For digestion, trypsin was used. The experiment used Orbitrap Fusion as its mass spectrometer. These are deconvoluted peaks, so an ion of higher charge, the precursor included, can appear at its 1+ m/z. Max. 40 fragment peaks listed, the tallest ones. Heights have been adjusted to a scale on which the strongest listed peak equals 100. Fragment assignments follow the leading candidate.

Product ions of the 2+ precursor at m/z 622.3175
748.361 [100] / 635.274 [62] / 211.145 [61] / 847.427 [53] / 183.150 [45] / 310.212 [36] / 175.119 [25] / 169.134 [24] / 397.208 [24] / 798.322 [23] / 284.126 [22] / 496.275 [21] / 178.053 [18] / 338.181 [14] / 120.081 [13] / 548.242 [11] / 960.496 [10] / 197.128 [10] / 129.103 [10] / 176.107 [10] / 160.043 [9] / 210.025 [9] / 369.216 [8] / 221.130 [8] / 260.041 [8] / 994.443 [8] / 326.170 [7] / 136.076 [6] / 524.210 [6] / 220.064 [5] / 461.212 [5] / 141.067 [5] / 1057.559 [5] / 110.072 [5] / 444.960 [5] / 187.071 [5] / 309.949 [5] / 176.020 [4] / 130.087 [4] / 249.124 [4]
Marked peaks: {"y1 +R": 175.119, "y4 +GND": 461.212, "y5 +S": 548.242, "y6 +S": 635.274, "y7 +I": 748.361, "y8 +V": 847.427, "y10 +PL": 1057.559, "b2 +AD": 187.071, "b3 +P": 284.126, "b4 +L": 397.208, "b5 +V": 496.275, "a4": 369.216, "internal-PL-CO": 183.150, "internal-PL": 211.145, "internal-PLV": 310.212, "internal-DPL": 326.170}
What it could be:
1. ADPLVISSGNDR | very strong, 99%
Modifications: none | Backbone bonds with an ion: 8 of 11 | Measured neutral mass: 1242.620 Da | Peptide ends: one end was not made by the enzyme